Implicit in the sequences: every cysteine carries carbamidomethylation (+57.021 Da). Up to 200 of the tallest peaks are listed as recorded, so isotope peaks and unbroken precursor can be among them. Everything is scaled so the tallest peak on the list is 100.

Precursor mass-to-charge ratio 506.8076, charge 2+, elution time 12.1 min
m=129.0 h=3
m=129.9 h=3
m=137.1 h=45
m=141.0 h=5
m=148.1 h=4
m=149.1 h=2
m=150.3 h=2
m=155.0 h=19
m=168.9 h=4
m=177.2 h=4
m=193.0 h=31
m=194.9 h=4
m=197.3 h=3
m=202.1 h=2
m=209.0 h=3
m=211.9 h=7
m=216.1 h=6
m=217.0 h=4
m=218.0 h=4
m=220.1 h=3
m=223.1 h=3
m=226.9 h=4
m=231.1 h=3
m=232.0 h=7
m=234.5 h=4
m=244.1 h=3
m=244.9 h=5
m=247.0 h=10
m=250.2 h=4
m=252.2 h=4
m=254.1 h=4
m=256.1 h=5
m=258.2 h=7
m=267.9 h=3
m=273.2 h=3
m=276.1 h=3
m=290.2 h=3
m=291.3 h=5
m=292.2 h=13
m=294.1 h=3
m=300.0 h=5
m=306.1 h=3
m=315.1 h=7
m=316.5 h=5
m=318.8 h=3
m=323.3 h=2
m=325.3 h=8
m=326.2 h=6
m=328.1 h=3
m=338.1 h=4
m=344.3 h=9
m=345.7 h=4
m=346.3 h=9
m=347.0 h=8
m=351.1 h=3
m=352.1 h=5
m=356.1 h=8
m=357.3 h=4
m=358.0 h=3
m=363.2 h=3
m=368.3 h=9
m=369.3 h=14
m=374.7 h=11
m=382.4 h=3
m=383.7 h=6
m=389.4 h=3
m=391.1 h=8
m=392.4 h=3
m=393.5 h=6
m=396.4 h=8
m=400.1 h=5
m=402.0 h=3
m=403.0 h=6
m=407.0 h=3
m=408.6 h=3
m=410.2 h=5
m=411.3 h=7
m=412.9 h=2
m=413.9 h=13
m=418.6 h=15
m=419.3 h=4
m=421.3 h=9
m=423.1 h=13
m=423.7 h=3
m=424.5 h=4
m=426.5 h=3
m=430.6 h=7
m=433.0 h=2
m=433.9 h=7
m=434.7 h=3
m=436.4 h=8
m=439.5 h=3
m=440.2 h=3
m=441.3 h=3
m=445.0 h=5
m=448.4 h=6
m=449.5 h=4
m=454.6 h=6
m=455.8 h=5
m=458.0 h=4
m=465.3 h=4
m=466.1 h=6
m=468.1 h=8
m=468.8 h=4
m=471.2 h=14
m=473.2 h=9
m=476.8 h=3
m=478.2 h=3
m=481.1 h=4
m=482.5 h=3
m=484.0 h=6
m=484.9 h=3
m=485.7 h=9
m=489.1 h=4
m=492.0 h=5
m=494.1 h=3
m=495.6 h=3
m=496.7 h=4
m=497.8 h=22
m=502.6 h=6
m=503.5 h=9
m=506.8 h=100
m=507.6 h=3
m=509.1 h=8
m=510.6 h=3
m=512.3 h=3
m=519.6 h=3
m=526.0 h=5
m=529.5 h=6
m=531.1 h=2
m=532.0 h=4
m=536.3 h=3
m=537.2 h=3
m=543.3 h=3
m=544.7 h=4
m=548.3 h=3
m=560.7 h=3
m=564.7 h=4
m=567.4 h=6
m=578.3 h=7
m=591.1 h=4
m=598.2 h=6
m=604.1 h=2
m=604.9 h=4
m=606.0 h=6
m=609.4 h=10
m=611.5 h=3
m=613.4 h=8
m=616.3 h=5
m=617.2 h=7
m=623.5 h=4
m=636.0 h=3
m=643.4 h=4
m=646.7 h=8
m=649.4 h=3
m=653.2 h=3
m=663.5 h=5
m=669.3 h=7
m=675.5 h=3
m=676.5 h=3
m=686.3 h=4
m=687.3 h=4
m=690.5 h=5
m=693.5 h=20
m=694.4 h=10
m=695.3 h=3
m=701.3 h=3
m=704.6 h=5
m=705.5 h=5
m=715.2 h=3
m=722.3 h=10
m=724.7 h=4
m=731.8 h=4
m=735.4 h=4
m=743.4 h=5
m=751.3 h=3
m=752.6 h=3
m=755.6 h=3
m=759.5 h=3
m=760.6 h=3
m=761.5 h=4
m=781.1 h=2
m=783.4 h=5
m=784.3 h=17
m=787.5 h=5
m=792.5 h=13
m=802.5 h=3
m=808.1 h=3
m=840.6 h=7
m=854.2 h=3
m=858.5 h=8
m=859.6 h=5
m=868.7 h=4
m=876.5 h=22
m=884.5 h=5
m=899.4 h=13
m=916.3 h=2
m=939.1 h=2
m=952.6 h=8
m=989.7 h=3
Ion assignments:
| m/z | ion |
|---|---|
| 155.0 | y1 +K[+8.0142] |
| 291.3 | y2 +K[+8.0142] |
| 503.5 | y4 +VL |
| 761.5 | y6 +EE |
| 876.5 | y7 +D |
| 252.2 | b2 +K[+8.0142]D |
| 609.4 | b5 +EEV |
| 722.3 | b6 +L |
| 858.5 | b7 +K[+8.0142] |
| 137.1 | y1-H2O |
| 363.2 | b3-H2O |
| 497.8 | p-H2O²⁺ |
| 859.6 | b7 M+1 |
Sequence: K[+8.0142]DEEVLK[+8.0142]K[+8.0142]
ID confidence: almost certain, 98%
Modifications: a heavy SILAC label on K1, a heavy SILAC label on K7 and a heavy SILAC label on K8; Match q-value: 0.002

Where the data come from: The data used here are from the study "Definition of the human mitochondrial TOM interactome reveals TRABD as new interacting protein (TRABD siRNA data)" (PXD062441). The sample under study is from Homo sapiens. Conditions of this sample: strain: HEK293 Flp-In T-REx; material: whole cell lysate; medium: SILAC DMEM high glucose with 10% dialyzed FBS; time: 72 h after siRNA transfection; silac mix: TRABD siRNA versus non-targeting siRNA. For digestion, trypsin was used. The instrument in this experiment was Orbitrap Ascend; ions were fragmented by HCD. Expect fragment mass errors of up to 0.5 m/z.